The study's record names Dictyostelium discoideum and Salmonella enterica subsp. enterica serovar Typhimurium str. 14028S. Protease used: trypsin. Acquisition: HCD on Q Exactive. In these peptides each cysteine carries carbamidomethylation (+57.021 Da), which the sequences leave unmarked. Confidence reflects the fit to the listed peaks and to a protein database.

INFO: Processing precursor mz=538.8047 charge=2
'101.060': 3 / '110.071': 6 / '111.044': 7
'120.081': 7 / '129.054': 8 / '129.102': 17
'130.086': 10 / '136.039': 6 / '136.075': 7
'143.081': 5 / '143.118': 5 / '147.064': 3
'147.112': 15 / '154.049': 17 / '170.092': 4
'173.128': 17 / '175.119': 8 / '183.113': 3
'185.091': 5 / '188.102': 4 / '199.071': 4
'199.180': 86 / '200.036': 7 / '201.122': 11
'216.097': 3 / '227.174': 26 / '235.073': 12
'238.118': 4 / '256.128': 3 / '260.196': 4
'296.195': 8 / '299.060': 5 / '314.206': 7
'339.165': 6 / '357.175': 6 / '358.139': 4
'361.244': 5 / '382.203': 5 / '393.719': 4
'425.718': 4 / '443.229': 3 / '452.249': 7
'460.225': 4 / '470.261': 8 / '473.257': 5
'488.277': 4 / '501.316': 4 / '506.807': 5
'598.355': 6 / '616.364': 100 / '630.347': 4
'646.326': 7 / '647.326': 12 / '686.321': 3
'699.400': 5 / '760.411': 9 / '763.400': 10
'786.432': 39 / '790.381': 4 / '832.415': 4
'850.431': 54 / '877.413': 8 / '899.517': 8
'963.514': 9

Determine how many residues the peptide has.
10 residues.

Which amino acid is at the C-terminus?
Lysine (K).

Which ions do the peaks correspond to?
- 147.112: y(1)
- 260.196: y(2)
- 361.244: y(3)
- 616.364: y(6)
- 763.400: y(7)
- 382.203: y(7)++
- 850.431: y(8)
- 425.718: y(8)++
- 963.514: y(9)
- 227.174: b(2)
- 314.206: b(3)
- 129.102: y(1)-H2O
- 130.086: y(1)-NH3
- 598.355: y(6)-H2O
- 699.400: y(7)-CH4SO
- 786.432: y(8)-CH4SO
- 832.415: y(8)-H2O
- 393.719: y(8)-CH4SO++
- 899.517: y(9)-CH4SO
- 473.257: y(9)-H2O++
- 296.195: b(3)-H2O
- 443.229: b(4)-H2O
- 199.180: a(2)
- 506.807: parent-CH4SO++
- 173.128: int LS-CO
- 183.113: int LS-H2O
- 201.122: int LS
- 235.073: int SM(+15.99)
- 238.118: int PGT-H2O
- 256.128: int PGT
- 357.175: int PGTT
- 470.261: int PGTTI

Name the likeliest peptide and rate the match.
ILSM(+15.99)PGTTIK
Chance of being right: 0.99